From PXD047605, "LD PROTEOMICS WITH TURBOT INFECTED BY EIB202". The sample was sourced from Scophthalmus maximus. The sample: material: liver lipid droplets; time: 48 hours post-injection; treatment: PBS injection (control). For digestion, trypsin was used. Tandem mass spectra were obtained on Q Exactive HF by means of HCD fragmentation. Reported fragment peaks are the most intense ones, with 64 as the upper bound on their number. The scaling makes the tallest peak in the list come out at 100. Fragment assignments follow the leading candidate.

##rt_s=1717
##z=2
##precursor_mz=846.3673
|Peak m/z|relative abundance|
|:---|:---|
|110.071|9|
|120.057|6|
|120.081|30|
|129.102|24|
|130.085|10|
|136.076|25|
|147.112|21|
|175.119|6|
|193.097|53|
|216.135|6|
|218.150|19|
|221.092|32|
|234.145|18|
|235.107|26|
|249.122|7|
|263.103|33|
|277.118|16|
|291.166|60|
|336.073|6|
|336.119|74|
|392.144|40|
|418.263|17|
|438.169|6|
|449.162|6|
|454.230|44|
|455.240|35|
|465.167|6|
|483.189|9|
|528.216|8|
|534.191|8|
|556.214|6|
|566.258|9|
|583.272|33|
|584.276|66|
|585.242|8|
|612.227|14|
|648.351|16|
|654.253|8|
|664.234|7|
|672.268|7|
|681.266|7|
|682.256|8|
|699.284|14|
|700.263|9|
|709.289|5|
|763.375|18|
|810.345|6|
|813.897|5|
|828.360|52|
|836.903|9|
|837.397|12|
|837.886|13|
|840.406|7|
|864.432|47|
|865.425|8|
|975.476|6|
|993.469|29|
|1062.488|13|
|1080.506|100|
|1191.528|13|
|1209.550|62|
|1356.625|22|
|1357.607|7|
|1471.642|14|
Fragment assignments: {"immonium F": 120.081, "y1-H2O": 129.102, "y1-NH3": 130.085, "immonium Y": 136.076, "y1": 147.112, "a2": 193.097, "y2": 218.150, "b2": 221.092, "int DF-CO": 235.107, "int FE-CO": 249.122, "int DF": 263.103, "int FE": 277.118, "b3": 336.119, "int DFE": 392.144, "y4": 418.263, "b4": 483.189, "b5": 612.227, "y6": 648.351, "y7": 763.375, "y8": 864.432, "y9-H2O": 975.476, "y9": 993.469, "y10-H2O": 1062.488, "y10": 1080.506, "y11-H2O": 1191.528, "y11": 1209.550, "y12": 1356.625, "y13": 1471.642}
Rank 1: GYDFESETDTESIAK, firm
Modified residues: none
Formula: C72H106N16O31
Precursor error: -0.6 ppm
Share of listed intensity explained: 60%
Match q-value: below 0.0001
Protein's organism: Scophthalmus maximus